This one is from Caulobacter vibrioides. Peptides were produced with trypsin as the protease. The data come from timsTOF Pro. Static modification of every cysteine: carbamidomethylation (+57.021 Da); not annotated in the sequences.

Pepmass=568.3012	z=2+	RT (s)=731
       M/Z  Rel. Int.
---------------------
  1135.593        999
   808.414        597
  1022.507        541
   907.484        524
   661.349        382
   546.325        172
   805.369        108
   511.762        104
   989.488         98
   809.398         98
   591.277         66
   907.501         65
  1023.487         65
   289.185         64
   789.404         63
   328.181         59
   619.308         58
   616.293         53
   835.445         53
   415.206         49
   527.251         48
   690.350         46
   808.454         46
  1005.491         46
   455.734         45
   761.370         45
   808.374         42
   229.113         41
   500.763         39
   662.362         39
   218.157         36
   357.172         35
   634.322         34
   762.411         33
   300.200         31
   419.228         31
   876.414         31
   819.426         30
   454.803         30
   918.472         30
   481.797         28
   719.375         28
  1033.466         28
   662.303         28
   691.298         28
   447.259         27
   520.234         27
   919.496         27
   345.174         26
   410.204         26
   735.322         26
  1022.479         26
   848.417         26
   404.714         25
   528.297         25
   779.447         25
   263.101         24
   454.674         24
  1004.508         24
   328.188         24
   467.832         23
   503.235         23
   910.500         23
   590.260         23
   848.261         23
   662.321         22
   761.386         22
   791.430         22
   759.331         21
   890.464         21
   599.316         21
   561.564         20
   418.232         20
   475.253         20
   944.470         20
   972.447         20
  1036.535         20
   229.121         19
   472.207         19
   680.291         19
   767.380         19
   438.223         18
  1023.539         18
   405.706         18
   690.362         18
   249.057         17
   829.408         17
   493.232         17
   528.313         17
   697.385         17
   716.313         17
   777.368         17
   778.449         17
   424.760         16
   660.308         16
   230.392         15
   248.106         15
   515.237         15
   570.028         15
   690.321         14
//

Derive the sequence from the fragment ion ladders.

Precursor record: m/z 568.3012 | charge 2+ | neutral mass 1134.588 Da.

y ions in order from the C-terminus, measured from water plus a proton (19.018):
y? 289.185: +270.167 = a stretch of undetermined residues
y? 418.232: +129.047 = E
y? 546.325: +128.093 = K
y? 661.349: +115.024 = D
y? 808.414: +147.065 = F
y? 907.484: +99.070 = V
y? 1022.507: +115.023 = D
Subtracting the last y ion from MH+: 113.09 = L/I

b series read N-terminus first; origin at a proton (1.007):
b2 229.121: +228.114 = a gap that fits D + L/I, or E + V (order open)
b3 328.188: +99.067 = V
b4 475.253: +147.065 = F
b? 918.472: +443.219 = a stretch of undetermined residues
Whole peptide (MH+, less water) minus the last b ion: 199.11 = a gap that fits A + K, or A + Q (order open)

The complement of y 289.185 lies 71.05 from b 918.472: A

So far the sequence reads LDVFDKEA(199.11 Da), with masses in place of the unread parts. L = Leu or Ile.

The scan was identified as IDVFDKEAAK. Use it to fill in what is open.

199.11 = AK (calculated 199.132)
The whole peptide comes to 1134.592 Da, against 1134.588 measured.

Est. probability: 99%
Assignments: p+ 1135.593, y7+ 808.414, y9+ 1022.507, y8+ 907.484, y6+ 661.349, y5+ 546.325, y9++ 511.762, b9+ 989.488, y3+ 289.185, b7-H2O++ 415.206, y9-NH3+ 1005.491, b8+ 918.472, a4+ 447.259, y7++ 404.714, internal FD 263.101, y9-H2O+ 1004.508, b3+ 328.188, y8-NH3+ 890.464, y4+ 418.232, b4+ 475.253, b2+ 229.121, b7-H2O+ 829.408, y5-H2O+ 528.313